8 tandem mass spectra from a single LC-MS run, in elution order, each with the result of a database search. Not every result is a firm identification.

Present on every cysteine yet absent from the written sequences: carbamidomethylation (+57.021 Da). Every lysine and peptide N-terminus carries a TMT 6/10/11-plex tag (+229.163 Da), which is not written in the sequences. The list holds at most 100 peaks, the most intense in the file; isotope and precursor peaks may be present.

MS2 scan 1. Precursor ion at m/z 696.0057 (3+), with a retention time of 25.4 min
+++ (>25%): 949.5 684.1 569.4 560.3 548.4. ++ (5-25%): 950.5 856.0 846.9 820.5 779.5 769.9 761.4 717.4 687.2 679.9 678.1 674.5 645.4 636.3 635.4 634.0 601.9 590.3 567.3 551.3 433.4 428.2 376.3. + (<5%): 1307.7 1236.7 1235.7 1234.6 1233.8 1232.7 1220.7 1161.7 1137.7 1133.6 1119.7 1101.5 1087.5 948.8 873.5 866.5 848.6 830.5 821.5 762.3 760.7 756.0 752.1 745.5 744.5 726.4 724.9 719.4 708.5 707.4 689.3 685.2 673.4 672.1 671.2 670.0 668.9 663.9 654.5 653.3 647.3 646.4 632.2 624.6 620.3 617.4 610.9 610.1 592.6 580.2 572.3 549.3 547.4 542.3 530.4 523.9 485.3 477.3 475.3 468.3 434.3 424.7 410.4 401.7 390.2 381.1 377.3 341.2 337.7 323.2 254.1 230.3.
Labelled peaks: 376.3 y1; 433.4 y2; 548.4 y3; 635.4 y4; 779.5 y6; 866.5 y7; 477.3 y8++; 1137.7 y10; 569.4 y10++; 634.0 y11++; 620.3 b3; 707.4 b4; 820.5 b5; 949.5 b6; 1133.6 b8; 567.3 b8++; 1220.7 b9; 610.9 b9++; 1307.7 b10; 654.5 b10++; 726.4 b12++; 769.9 b13++; 530.4 y3-H2O; 617.4 y4-H2O; 674.5 y5-H2O; 560.3 y10-H2O++; 601.9 b9-H2O++; 645.4 b10-H2O++; 717.4 b12-H2O++; 434.3 y2 isotope; 549.3 y3 isotope; 636.3 y4 isotope; 821.5 b5 isotope; 950.5 b6 isotope
Best candidate: M(ox)NESLEPSSSSGSN(deam)GK
Confidence in the match: high

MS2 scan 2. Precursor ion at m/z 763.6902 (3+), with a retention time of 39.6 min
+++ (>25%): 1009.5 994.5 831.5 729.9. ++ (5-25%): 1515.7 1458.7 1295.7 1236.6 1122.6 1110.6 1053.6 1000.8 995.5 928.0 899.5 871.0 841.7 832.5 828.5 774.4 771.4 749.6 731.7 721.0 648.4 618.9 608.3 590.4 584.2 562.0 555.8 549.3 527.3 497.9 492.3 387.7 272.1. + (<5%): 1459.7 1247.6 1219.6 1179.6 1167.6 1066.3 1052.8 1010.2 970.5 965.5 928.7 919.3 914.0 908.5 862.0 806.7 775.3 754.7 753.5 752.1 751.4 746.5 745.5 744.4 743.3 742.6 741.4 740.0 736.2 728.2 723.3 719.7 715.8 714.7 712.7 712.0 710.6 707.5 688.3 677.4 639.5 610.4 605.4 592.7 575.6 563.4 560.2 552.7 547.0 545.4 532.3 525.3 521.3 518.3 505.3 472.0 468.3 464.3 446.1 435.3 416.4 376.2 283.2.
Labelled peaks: 272.1 y2; 435.3 y3; 492.3 y4; 549.3 y5; 774.4 y7; 387.7 y7++; 831.5 y8; 416.4 y8++; 994.5 y9; 497.9 y9++; 1122.6 y10; 562.0 y10++; 1179.6 y11; 1236.6 y12; 618.9 y12++; 731.7 y14++; 841.7 y16++; 464.3 b2; 521.3 b3; 608.3 b4; 771.4 b5; 828.5 b6; 1053.6 b8; 1110.6 b9; 555.8 b9++; 1167.6 b10; 584.2 b10++; 1295.7 b11; 648.4 b11++; 1458.7 b12; 729.9 b12++; 1515.7 b13; 871.0 b15++; 899.5 b16++; 928.0 b17++; 1009.5 b18++; 639.5 b11-H2O++; 721.0 b12-H2O++; 749.6 b13-H2O++; 862.0 b15-H2O++; 775.3 y7 isotope; 832.5 y8 isotope; 995.5 y9 isotope; 1459.7 b12 isotope
Best candidate: SM(ox)GSYGPQGGQYGPQGGYPR
Confidence in the match: high

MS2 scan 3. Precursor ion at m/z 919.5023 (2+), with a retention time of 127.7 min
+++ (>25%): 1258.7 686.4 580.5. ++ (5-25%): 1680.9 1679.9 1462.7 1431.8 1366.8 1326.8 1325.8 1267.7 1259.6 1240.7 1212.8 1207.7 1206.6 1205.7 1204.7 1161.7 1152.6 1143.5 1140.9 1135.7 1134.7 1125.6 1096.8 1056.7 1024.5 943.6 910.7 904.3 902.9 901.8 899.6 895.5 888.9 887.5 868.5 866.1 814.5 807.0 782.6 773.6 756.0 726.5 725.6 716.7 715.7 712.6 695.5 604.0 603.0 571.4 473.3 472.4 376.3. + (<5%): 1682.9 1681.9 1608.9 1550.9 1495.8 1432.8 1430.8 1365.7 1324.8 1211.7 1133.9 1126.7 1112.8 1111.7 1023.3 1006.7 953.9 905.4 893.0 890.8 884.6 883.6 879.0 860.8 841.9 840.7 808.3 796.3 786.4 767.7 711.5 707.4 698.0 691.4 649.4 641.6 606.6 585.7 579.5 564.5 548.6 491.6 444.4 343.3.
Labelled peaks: 376.3 y1; 580.5 y3; 695.5 y4; 782.6 y5; 895.5 y6; 1024.5 y7; 1152.6 y8; 1267.7 y9; 1366.8 y10; 1495.8 y11; 343.3 b1; 472.4 b2; 571.4 b3; 686.4 b4; 814.5 b5; 943.6 b6; 1056.7 b7; 1258.7 b9; 1462.7 b11; 1006.7 y7-H2O; 1134.7 y8-H2O; 1135.7 y8-NH3; 1125.6 b8-H2O; 1240.7 b9-H2O; 444.4 a2; 910.7 precursor-H2O++; 473.3 b2 isotope; 1259.6 b9 isotope
Best candidate: LEVDQELSN(deam)GFK
Confidence in the match: high

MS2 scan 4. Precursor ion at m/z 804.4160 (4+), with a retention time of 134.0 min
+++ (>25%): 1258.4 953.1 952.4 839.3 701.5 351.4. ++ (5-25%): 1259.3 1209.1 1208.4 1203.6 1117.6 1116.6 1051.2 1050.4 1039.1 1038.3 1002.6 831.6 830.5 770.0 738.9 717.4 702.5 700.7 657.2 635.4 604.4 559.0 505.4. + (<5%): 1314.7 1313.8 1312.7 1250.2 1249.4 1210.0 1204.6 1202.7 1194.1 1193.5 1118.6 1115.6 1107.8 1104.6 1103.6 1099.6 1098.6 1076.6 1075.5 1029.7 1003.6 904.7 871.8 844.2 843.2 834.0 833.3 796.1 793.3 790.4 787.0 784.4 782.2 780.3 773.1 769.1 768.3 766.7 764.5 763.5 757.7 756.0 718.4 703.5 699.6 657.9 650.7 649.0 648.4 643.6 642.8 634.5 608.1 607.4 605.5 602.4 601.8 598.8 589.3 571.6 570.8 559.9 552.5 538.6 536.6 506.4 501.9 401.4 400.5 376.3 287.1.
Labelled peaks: 376.3 y1; 505.4 y2; 604.4 y3; 701.5 y4; 351.4 y4++; 952.4 y15++; 1050.4 y17++; 700.7 y17+++; 1313.8 y22++; 953.1 y24+++; 717.4 b4; 830.5 b5; 1002.6 b7; 1116.6 b8; 1312.7 b10; 657.2 b10++; 506.4 y2 isotope; 605.5 y3 isotope; 702.5 y4 isotope; 718.4 b4 isotope; 831.6 b5 isotope; 1003.6 b7 isotope; 1117.6 b8 isotope
Best candidate: ETEQIN(deam)GNPVPDENGHIPGWVPVEK
Confidence in the match: fairly high

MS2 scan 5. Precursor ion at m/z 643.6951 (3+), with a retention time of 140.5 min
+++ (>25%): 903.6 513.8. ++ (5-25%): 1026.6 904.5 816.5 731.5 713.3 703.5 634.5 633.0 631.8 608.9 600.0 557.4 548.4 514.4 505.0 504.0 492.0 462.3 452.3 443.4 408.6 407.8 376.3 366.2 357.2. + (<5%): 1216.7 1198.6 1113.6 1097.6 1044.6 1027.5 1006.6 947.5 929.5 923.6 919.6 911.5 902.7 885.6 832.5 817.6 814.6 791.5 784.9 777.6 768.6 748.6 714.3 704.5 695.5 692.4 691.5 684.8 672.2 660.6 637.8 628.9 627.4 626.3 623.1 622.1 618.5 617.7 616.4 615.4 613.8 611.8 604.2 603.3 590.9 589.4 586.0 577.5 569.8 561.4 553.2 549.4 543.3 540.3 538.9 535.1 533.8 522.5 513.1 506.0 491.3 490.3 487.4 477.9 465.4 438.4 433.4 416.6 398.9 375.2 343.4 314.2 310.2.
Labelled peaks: no ion series assigned
Best candidate: no peptide assigned

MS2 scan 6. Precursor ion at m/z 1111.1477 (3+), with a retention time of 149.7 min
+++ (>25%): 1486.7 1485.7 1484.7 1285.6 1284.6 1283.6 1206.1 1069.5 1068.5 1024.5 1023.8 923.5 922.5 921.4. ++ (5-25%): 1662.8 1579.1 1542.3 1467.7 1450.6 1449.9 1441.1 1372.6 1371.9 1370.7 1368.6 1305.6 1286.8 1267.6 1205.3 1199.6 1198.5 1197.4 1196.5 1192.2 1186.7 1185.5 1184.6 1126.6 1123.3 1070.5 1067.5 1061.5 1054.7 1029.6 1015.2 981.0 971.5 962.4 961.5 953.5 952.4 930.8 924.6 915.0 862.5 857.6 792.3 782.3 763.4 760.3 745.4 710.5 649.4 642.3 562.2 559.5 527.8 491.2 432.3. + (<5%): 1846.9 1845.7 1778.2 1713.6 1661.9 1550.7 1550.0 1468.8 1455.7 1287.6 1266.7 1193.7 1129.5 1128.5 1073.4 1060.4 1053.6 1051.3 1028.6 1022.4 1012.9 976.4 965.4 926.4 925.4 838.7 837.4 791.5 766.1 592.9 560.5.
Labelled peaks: 432.3 y4; 921.4 y8; 1068.5 y9; 1197.4 y10; 1284.6 y11; 1073.4 y19++; 649.4 b4; 837.4 b6; 952.4 b7; 1053.6 b8; 1184.6 b9; 1283.6 b10; 1370.7 b11; 1484.7 b12; 930.8 b15++; 1205.3 b20++; 1368.6 b23++; 1267.6 y11-NH3; 1467.7 b12-NH3; 1023.8 b17++ or y18++; 922.5 y8 isotope; 1185.5 b9 isotope; 1198.5 y10 isotope; 1285.6 y11 isotope; 1371.9 b11 isotope; 1468.8 b12-NH3 isotope; 1485.7 b12 isotope
Best candidate: GSQM(ox)STDTMVSNPMFDASEFPDNYEAGR selected as M+2
Confidence in the match: fairly high

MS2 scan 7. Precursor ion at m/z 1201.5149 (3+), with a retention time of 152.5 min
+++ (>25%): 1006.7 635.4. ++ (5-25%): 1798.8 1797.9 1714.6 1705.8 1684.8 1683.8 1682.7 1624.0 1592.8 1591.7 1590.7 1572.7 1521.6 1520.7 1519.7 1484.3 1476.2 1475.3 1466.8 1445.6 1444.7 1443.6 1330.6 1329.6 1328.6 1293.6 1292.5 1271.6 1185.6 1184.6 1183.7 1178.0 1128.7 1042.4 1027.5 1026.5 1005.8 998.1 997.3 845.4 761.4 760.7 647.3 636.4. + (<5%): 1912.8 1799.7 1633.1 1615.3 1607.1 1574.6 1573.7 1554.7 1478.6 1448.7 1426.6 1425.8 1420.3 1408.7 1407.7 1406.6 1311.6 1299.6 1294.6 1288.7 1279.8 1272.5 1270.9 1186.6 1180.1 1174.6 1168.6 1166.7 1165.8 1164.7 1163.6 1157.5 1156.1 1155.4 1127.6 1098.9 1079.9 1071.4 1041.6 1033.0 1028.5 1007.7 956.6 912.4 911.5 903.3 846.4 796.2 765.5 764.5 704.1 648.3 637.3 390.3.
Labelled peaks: 635.4 y5; 764.5 y6; 911.5 y7; 1026.5 y8; 1127.6 y9; 1184.6 y10; 1271.6 y11; 1328.6 y12; 1443.6 y13; 1590.7 y14; 1041.6 y18++; 1155.4 y20++; 390.3 b1; 647.3 b3; 1163.6 b8; 1292.5 b9; 1407.7 b10; 1520.7 b11; 1683.8 b12; 1912.8 b14; 1006.7 b15++; 1288.7 b21++; 1484.3 b24++; 1714.6 b28++; 1311.6 y12-NH3; 1426.6 y13-NH3; 1572.7 y14-H2O; 1475.3 b24-H2O++; 636.4 y5 isotope; 648.3 b3 isotope; 1164.7 b8 isotope; 1272.5 y11 isotope; 1293.6 b9 isotope; 1329.6 y12 isotope; 1408.7 b10 isotope; 1444.7 y13 isotope; 1521.6 b11 isotope; 1684.8 b12 isotope
Best candidate: CPCPTCGTEN(deam)IYDNVFDGSGTDM(ox)EPSLYR selected as M+1
Confidence in the match: low
Runners-up: CPCPTCGTENIYDNVFDGSGTDM(ox)EPSLYR selected as M+2 - very low; CPCPTCGTENIYDN(deam)VFDGSGTDM(ox)EPSLYR selected as M+1 - very low
The extra dalton could be deamidation or an isotope peak.

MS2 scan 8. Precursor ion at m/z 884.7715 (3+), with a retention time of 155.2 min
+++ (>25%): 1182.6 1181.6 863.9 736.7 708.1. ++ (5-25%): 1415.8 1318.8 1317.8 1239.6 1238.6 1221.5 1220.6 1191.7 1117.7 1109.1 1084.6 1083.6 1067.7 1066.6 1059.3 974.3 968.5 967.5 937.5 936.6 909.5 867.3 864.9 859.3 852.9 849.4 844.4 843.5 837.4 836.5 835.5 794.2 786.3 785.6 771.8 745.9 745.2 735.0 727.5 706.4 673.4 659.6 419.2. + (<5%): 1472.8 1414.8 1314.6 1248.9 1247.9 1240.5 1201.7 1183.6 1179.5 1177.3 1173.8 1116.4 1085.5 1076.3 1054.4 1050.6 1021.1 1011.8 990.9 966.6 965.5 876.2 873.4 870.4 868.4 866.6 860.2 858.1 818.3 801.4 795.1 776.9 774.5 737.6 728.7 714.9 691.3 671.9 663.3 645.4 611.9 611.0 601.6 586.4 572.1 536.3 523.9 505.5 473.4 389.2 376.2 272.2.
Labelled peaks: 272.2 y2; 419.2 y3; 706.4 y6; 835.5 y7; 936.6 y8; 1083.6 y9; 1317.8 y11; 1414.8 y12; 708.1 y12++; 736.7 y13++; 794.2 y14++; 843.5 y15++; 673.4 b5; 836.5 b6; 967.5 b7; 1181.6 b9; 1238.6 b10; 785.6 b13++; 859.3 b14++; 974.3 b16++; 1117.7 b19++; 1239.6 b21++; 727.5 y13-H2O++; 659.6 y11++ or b11-H2O++; 1066.6 b8 or y19-H2O++; 1220.6 y10 or b10-H2O; 837.4 b6 isotope; 937.5 y8 isotope; 968.5 b7 isotope; 1084.6 y9 isotope; 1182.6 b9 isotope
Best candidate: GSEGLYMVN(deam)GPPHFTESTVFPR
Confidence in the match: high

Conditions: The sample derives from Homo sapiens. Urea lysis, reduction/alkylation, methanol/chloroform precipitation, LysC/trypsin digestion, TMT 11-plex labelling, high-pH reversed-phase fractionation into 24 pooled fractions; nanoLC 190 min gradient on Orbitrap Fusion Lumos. Sample details: run type: fraction series; strain: Jurkat; material: cells; health: T-cell acute lymphoblastic leukemia cell line; time: 4 hours; tmt channels: vehicle (DMSO) x3, ALV1 1 µM, ALV2 1 µM; fraction: 15. Proteolysis was carried out with trypsin. MS2 spectra: CID, acquired on Orbitrap Fusion Lumos. Fragment m/z values are accurate only to about 0.5.